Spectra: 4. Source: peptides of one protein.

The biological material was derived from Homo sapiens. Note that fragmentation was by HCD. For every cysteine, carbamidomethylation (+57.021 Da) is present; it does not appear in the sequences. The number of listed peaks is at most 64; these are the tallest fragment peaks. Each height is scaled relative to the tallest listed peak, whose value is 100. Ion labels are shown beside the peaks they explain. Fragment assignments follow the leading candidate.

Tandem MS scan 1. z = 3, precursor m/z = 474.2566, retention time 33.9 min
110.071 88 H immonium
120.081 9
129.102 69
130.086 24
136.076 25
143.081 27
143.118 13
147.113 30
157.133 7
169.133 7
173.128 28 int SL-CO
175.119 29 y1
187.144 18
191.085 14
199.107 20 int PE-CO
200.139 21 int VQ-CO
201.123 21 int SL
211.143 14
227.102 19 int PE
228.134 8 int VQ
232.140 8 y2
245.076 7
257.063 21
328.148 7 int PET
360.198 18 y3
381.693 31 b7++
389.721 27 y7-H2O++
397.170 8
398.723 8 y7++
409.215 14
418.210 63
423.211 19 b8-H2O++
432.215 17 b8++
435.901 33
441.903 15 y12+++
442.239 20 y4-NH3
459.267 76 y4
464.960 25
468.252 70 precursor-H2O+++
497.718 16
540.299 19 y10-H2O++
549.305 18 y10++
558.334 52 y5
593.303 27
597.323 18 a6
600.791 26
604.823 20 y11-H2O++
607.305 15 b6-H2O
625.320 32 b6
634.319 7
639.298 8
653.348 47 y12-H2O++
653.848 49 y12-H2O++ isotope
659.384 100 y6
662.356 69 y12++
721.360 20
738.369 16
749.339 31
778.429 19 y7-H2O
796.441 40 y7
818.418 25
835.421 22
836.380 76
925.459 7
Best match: PPETSLHTVVQGR (confidence 99%)

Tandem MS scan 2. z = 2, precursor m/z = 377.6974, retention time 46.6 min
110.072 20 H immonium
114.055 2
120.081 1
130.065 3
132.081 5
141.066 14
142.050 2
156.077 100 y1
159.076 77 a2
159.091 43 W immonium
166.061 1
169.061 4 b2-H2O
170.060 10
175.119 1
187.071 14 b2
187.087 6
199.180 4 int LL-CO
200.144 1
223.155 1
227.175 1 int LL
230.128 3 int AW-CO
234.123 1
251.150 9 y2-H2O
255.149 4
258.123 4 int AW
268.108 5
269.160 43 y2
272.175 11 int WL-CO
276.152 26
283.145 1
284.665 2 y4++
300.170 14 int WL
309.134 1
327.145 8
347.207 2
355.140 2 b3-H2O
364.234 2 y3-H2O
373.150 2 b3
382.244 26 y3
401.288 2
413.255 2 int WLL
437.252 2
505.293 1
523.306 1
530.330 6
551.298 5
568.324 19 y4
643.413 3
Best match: DAWLLH (confidence 85%) / other (confidence 15%)

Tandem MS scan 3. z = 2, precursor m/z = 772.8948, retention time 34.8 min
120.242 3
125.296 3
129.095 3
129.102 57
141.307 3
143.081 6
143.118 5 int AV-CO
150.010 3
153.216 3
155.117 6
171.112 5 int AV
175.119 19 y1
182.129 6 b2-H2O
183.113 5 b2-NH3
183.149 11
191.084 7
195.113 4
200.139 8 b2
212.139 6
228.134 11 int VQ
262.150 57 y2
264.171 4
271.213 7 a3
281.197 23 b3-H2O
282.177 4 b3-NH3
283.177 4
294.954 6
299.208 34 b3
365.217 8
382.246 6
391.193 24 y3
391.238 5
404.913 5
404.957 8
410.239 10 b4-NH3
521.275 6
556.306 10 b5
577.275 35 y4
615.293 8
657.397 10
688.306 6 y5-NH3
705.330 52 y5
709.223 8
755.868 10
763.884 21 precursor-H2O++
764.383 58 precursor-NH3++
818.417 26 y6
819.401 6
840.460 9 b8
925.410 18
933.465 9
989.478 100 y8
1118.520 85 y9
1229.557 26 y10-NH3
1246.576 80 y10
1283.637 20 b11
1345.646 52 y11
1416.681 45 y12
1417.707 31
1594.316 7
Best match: KAVQEGNIQWESR (confidence 99%)

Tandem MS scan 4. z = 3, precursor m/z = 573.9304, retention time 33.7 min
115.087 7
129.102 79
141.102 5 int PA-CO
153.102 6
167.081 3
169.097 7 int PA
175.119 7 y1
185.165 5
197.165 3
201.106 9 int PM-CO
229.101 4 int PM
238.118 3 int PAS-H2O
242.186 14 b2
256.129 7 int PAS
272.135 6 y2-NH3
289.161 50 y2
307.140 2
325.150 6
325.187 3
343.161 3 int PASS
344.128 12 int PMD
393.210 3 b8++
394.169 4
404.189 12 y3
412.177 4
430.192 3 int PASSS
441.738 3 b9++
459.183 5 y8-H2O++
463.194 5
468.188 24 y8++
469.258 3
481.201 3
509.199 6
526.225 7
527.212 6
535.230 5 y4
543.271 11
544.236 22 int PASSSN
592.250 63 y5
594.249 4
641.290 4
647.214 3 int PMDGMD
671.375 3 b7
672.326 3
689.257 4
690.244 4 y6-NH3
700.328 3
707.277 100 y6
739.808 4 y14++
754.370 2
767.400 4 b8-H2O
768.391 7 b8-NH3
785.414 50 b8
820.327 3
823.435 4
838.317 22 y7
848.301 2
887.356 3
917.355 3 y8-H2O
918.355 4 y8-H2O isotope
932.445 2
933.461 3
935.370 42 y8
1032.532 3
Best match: LKPASSSNPMDGMDNR (confidence 99%)

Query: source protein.
F-box only protein 42 (FBXO42, Q6P3S6).

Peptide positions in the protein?
KAVQEGNIQWESR (95-107), DAWLLH (311-316), LKPASSSNPMDGMDNR (506-521), PPETSLHTVVQGR (673-685).

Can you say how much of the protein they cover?
The sequence coverage is 48 of 717 residues, equal to 7%.